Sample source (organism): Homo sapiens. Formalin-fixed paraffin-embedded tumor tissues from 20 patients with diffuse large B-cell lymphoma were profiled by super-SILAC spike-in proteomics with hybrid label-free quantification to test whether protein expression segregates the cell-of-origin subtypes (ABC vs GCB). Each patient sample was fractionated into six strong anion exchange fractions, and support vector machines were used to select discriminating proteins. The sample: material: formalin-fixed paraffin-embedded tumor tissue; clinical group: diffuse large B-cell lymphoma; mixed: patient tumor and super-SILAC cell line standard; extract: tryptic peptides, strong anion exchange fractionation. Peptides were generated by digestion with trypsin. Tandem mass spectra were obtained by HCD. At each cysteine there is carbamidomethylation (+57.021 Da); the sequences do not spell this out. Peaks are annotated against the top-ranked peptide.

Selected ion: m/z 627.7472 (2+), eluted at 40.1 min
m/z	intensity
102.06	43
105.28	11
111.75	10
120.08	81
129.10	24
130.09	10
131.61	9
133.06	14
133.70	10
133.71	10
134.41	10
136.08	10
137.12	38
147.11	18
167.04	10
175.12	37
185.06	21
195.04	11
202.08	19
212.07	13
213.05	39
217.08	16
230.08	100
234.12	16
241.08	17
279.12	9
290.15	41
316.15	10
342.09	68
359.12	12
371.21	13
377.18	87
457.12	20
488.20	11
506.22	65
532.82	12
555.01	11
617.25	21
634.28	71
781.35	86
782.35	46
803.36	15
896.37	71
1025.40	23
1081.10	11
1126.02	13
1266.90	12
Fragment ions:
mz,ion
175.12,y1 +R
290.15,y2 +N[Deamidated]
377.18,y3 +S
506.22,y4 +E
634.28,y5 +Q
781.35,y6 +F
896.37,y7 +D
230.08,b2 +DN
359.12,b3 +E
617.25,y5-NH3
212.07,b2-H2O
213.05,b2-NH3
342.09,b3-NH3
457.12,b4-NH3
202.08,a2
217.08,internal ES
102.06,Imm-E
120.08,Imm-F
Likeliest peptide: DNEDFQESN[Deamidated]R
Chance of being right: 99%
Modifications: deamidation on N9
Elemental formula: C49H71N15O24
Theoretical neutral mass: 1253.4796 Da
Error: +0.2 ppm
Taxon: Homo sapiens
Precursor neutral mass: 1253.480 Da